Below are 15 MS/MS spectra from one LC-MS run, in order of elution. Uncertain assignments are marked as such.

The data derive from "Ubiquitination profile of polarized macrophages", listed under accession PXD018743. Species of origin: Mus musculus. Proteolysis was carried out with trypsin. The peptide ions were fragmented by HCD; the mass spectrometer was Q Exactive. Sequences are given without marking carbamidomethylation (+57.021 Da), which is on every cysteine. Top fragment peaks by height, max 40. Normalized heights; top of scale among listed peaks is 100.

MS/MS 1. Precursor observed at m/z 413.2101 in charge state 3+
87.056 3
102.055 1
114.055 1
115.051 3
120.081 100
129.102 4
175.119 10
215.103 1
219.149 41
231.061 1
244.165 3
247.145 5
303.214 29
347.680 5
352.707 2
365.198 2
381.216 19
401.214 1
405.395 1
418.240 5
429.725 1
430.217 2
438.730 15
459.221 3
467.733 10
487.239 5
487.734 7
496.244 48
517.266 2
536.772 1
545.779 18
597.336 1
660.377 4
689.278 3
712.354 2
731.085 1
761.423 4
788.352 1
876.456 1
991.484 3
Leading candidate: none found
Observed mass: 1236.608 Da

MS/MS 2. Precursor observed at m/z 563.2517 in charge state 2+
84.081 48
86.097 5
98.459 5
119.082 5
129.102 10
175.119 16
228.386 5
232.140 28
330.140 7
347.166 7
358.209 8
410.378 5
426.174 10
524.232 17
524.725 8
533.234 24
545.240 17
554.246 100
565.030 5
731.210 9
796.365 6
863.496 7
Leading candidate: no reliable match
Observed mass: 1124.489 Da

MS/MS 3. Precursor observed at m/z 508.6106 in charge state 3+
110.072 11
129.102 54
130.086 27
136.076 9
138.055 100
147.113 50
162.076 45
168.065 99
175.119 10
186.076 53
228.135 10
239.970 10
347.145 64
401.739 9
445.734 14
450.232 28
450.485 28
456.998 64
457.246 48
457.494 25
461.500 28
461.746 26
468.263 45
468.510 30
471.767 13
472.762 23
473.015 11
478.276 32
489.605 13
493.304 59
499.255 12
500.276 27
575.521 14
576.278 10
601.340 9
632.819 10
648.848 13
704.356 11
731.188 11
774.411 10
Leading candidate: VQK[GG]HDGKDEIIK 60%; VQKHDGK[GG]DEIIK 20%
Observed mass: 1522.810 Da
Interpreted peaks (best match): 147.113 y1, 401.739 y7^2, 648.848 y10^2, 228.135 b2, 576.278 b9^2, 632.819 b10^2, 129.102 y1-H2O, 130.086 y1-NH3, 704.356 b5-H2O, 445.734 b7-NH3^2, 110.072 Imm-H

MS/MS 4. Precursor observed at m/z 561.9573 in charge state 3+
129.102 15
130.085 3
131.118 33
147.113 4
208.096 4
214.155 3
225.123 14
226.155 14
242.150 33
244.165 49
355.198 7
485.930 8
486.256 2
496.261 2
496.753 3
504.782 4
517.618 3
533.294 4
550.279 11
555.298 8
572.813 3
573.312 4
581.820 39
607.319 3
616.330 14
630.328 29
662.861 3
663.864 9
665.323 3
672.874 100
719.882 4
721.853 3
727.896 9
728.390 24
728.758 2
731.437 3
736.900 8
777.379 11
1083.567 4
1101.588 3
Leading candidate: unknown
Observed mass: 1682.850 Da

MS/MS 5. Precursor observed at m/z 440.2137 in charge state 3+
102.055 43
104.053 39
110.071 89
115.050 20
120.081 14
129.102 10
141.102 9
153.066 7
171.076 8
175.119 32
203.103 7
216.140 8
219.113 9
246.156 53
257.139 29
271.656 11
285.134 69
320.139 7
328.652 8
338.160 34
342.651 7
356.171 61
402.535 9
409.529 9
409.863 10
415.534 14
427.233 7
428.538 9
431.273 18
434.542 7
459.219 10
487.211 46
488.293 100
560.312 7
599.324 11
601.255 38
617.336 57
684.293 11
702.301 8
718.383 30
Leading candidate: unknown
Observed mass: 1317.619 Da

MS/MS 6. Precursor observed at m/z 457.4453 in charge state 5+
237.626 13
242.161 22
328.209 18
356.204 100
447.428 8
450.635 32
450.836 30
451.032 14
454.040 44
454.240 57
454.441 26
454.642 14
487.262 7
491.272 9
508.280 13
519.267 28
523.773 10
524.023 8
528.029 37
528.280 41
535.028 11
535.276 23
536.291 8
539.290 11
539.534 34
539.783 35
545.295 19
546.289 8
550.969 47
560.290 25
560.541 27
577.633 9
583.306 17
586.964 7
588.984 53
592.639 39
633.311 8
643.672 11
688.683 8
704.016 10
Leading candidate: no reliable match
Observed mass: 2282.190 Da

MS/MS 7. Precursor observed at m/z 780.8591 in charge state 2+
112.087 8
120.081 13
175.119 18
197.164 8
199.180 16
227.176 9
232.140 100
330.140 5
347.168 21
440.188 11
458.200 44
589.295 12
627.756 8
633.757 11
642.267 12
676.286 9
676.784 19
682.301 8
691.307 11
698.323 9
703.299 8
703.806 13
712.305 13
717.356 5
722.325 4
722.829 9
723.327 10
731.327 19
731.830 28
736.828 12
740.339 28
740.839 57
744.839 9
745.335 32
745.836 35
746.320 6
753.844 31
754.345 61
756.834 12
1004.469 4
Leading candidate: unidentified
Observed mass: 1559.704 Da

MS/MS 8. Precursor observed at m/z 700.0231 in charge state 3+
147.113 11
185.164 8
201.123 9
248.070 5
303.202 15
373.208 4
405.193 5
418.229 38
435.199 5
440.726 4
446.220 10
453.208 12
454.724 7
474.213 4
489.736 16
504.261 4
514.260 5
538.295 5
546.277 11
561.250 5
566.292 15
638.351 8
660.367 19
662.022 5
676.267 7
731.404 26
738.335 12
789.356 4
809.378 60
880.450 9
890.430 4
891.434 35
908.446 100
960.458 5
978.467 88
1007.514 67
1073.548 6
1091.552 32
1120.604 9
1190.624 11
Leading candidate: unassigned
Observed mass: 2097.047 Da

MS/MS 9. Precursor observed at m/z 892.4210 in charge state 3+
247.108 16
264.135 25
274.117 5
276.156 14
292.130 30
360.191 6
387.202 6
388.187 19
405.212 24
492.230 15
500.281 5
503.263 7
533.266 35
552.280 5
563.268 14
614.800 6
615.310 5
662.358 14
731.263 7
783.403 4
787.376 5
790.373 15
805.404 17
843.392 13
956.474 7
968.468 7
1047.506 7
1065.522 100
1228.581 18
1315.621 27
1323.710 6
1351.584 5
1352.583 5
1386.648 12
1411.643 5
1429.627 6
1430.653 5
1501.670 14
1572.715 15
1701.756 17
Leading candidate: no reliable match
Observed mass: 2674.241 Da

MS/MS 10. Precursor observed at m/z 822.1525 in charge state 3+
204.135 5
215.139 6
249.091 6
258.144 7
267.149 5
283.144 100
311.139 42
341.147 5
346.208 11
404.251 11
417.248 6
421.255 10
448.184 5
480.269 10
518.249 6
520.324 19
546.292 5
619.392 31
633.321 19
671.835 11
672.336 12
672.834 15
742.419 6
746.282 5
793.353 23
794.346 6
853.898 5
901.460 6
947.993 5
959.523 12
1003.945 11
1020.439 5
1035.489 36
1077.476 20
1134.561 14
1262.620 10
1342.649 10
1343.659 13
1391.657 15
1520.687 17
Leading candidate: unassigned
Observed mass: 2463.436 Da

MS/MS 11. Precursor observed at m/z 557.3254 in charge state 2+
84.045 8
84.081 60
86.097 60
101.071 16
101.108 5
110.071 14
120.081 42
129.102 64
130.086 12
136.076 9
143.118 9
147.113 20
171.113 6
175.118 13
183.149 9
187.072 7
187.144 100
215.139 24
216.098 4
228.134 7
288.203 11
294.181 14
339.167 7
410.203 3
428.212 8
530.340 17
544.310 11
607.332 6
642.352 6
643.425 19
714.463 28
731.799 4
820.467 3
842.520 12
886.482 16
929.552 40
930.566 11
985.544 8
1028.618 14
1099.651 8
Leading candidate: KVFNFALFK 75%
Observed mass: 1112.636 Da
Interpreted peaks: 147.113 y1, 294.181 y2, 886.482 y7, 985.544 y8, 820.467 b7, 129.102 y1-H2O, 130.086 y1-NH3, 101.108 a1, 84.081 Imm-K-NH3, 86.097 Imm-L/I, 120.081 Imm-F

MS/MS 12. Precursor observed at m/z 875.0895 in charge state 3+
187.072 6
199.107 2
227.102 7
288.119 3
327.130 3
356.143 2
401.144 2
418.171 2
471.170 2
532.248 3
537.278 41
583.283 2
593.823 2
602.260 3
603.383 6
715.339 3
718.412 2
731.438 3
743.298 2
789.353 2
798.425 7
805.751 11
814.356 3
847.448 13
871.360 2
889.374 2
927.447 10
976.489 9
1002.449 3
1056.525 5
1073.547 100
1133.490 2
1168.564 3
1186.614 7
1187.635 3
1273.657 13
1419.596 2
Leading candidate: no confident match
Observed mass: 2622.247 Da

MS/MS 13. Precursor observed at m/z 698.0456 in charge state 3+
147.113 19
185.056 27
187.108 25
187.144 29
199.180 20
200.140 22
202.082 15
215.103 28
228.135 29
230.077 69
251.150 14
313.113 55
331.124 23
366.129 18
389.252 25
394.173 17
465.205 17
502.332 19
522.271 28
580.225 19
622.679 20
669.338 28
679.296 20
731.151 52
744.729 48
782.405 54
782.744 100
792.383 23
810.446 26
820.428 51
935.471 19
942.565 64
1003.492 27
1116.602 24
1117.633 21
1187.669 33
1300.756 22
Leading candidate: not identified
Observed mass: 2091.115 Da

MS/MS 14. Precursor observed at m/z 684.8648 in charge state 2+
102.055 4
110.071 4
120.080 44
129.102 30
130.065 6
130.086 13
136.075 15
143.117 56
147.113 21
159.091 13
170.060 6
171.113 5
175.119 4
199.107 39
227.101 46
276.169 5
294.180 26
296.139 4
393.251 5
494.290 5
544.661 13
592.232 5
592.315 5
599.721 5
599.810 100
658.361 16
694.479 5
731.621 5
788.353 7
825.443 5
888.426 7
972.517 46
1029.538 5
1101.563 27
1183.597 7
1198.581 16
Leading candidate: not identified
Observed mass: 1367.715 Da

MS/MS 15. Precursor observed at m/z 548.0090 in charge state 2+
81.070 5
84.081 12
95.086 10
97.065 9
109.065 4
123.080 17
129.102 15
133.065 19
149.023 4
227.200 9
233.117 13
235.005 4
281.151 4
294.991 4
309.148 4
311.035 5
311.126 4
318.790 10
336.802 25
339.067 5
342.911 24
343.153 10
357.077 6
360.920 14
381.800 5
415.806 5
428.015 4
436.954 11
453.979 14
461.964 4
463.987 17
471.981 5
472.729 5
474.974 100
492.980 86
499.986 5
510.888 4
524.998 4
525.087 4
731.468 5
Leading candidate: unidentified
Observed mass: 1094.003 Da